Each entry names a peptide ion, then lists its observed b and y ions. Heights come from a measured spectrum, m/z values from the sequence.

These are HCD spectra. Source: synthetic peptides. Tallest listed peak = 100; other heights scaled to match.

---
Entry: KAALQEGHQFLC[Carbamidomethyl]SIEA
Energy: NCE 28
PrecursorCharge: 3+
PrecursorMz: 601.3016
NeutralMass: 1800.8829
data:
  200.139: 1  # b2
  219.098: 25  # y2
  332.182: 3  # y3
  384.261: 1  # b4
  482.254: 15  # b9^2
  512.319: 4  # b5
  555.788: 48  # b10^2
  612.330: 60  # b11^2
  641.362: 3  # b6
  692.346: 60  # b12^2
  698.383: 1  # b7
  735.862: 100  # b13^2
  792.404: 33  # b14^2
  835.442: 5  # b8
  856.925: 24  # b15^2
  963.501: 4  # b9
  1110.569: 4  # b10
  1223.653: 4  # b11

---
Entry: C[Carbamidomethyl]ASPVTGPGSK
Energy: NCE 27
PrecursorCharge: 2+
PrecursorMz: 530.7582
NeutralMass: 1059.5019
data:
  147.113: 2  # y1
  232.075: 59  # b2
  319.107: 61  # b3
  371.708: 17  # y8^2
  388.219: 6  # y4
  415.224: 13  # y9^2
  445.241: 13  # y5
  515.228: 3  # b5
  546.288: 24  # y6
  616.276: 1  # b6
  645.357: 8  # y7
  742.409: 100  # y8
  829.441: 90  # y9
  900.479: 8  # y10

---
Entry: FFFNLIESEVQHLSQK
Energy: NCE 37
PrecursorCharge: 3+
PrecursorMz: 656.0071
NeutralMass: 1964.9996
data:
  147.113: 47  # y1
  295.144: 100  # b2
  362.203: 66  # y3
  475.287: 36  # y4
  528.278: 26  # y9^2
  592.799: 15  # y10^2
  612.346: 81  # y5
  649.341: 34  # y11^2
  740.405: 39  # y6
  839.473: 39  # y7
  968.516: 19  # y8
  1055.548: 61  # y9
  1184.591: 92  # y10
  1297.675: 31  # y11
  1410.759: 13  # y12

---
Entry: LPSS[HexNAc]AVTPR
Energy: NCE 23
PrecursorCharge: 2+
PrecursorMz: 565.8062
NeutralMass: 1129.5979
data:
  211.144: 41  # b2
  373.219: 39  # y3
  472.288: 20  # y4
  509.264: 100  # y8^2
  543.325: 12  # y5
  833.436: 20  # y6
  920.468: 45  # y7